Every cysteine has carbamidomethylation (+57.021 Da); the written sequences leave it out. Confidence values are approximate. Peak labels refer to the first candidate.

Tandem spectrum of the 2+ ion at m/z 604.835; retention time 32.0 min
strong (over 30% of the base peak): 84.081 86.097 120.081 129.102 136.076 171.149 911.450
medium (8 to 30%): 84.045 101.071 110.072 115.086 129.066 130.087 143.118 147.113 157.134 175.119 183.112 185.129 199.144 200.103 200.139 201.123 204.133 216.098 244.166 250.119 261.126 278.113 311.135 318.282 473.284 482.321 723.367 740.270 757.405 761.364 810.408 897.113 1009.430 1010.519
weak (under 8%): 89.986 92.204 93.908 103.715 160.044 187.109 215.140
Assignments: 136.076 [Imm-Y]; 171.149 [a2]; 175.119 [y1]; 199.144 [b2]; 473.284 [y5]; 723.367 [y7]; 810.408 [y8]; 911.450 [y9]; 1010.519 [y10]
Ranking: {"VVVTSSYAAVGR": "99%"}
Modifications: none
Calculated mass: 1207.6561 Da
Share of listed intensity explained: 24%
Cleavages seen: 6 of 11
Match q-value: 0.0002
Taxon: Candida albicans
Precursor neutral mass: 1207.655 Da

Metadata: Organism(s): Candida albicans. Recorded for this sample: strain: T0; genotype: wild type; material: cells; medium: YPD; time: exponential phase (OD 1.0-1.5). Digestion enzyme: trypsin. Acquisition instrument: Q Exactive.